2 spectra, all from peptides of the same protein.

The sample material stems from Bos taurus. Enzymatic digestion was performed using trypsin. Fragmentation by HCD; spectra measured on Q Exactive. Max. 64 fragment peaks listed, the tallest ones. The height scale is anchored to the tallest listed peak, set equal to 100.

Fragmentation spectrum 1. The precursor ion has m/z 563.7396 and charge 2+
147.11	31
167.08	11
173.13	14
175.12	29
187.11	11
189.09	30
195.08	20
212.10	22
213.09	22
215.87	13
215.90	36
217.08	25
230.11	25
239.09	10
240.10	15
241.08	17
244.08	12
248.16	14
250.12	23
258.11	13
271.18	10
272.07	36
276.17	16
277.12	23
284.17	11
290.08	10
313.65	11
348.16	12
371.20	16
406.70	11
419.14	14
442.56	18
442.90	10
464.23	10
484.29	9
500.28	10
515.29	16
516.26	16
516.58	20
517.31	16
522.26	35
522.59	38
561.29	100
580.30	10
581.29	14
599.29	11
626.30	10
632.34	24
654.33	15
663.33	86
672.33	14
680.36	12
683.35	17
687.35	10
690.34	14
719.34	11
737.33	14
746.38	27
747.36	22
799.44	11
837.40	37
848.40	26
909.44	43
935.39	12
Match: EC[+57.0215]FEPSETK (confident, 99%)
Assignments:
- 147.11: y1
- 248.16: y2
- 272.07: b2-H2O
- 290.08: b2
- 419.14: b3-H2O
- 464.23: y4
- 561.29: y5
- 672.33: y6-H2O
- 690.34: y6
- 837.40: y7

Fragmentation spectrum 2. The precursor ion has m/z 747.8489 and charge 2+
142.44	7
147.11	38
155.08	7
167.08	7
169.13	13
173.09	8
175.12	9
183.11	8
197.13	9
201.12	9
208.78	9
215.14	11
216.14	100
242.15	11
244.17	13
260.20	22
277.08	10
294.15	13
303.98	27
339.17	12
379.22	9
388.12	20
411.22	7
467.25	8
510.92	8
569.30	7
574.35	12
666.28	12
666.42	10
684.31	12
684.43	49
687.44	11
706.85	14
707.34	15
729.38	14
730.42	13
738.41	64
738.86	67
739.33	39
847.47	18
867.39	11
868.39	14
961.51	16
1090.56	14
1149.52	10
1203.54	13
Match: QEM[+15.9949]ENC[+57.0215]LNSILK (confident, 99%)
Assignments:
- 147.11: y1
- 260.20: y2
- 388.12: b3-NH3
- 574.35: y5
- 687.44: y6
- 738.86: prec-H2O++
- 739.33: prec-NH3++
- 847.47: y7
- 961.51: y8
- 1090.56: y9

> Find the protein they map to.
Nesprin-2 (SYNE2, F1MF78).